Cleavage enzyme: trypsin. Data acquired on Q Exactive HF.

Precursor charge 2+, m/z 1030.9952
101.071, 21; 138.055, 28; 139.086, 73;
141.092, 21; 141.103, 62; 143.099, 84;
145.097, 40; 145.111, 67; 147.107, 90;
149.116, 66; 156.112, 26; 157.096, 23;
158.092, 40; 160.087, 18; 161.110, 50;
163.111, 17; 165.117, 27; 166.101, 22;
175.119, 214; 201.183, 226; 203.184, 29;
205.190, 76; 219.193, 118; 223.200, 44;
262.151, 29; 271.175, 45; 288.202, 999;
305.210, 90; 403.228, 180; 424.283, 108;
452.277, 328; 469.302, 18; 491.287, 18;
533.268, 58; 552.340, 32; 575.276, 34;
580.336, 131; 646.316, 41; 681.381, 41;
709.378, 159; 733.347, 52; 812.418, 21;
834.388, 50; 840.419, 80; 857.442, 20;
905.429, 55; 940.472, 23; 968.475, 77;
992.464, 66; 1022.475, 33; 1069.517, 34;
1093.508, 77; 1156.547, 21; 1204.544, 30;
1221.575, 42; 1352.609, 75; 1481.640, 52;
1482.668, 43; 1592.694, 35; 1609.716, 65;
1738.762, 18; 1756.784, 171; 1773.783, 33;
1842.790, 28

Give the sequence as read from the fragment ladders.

In neutral form, the 2+ precursor at m/z 1030.9952 has a mass of 2059.976 Da.

y ladder (C-terminus first), start = water + proton (19.018):
y1 175.119: +156.101 = R
y2 288.202: +113.083 = L/I
y3 403.228: +115.026 = D
y5 575.276: +172.048 = a gap (could be D + G, in either order)
y6 646.316: +71.040 = A
y7 733.347: +87.031 = S
y8 834.388: +101.041 = T
y9 905.429: +71.041 = A
y10 992.464: +87.035 = S
y11 1093.508: +101.044 = T
y12 1221.575: +128.067 = Q
y13 1352.609: +131.034 = M
y14 1481.640: +129.031 = E
y15 1609.716: +128.076 = Q
Interval from the last y ion to the full peptide (MH+): 451.27 = F with the terminal +304.21

b ladder from the N-terminus, baseline proton = 1.007:
b1 452.277: +451.270 = F with the terminal +304.21
b2 580.336: +128.059 = Q
b3 709.378: +129.042 = E
b4 840.419: +131.041 = M
b5 968.475: +128.056 = Q
b6 1069.517: +101.042 = T
b7 1156.547: +87.030 = S
b? 1773.783: +617.236 = a stretch of undetermined residues
Mass difference, last b ion to MH+ minus H2O: 269.19 = a gap (could be L/I + R, in either order)

Reading, N- to C-terminus: [+304.2054]-FQEMQTSATSA[172.048 Da]DLR (unresolved stretches are given as masses). I and L are not distinguished.

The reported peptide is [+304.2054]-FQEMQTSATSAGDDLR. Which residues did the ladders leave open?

- GD: calculated 172.048, observed 172.048
Total: 2059.979 Da calculated, 2059.976 Da from the precursor.

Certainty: very strong
Peak annotations:
101.071,immonium Q
158.092,y1-NH3
175.119,y1
271.175,y2-NH3
288.202,y2
305.210,whole tag
403.228,y3
424.283,a1
452.277,b1
552.340,a2
575.276,y5
580.336,b2
646.316,y6
681.381,a3
709.378,b3
733.347,y7
834.388,y8
840.419,b4
905.429,y9
968.475,b5
992.464,y10
1022.475,prec-NH3^2
1069.517,b6
1093.508,y11
1156.547,b7
1204.544,y12-NH3
1221.575,y12
1352.609,y13
1481.640,y14
1592.694,y15-NH3
1609.716,y15
1756.784,b14-NH3
1773.783,b14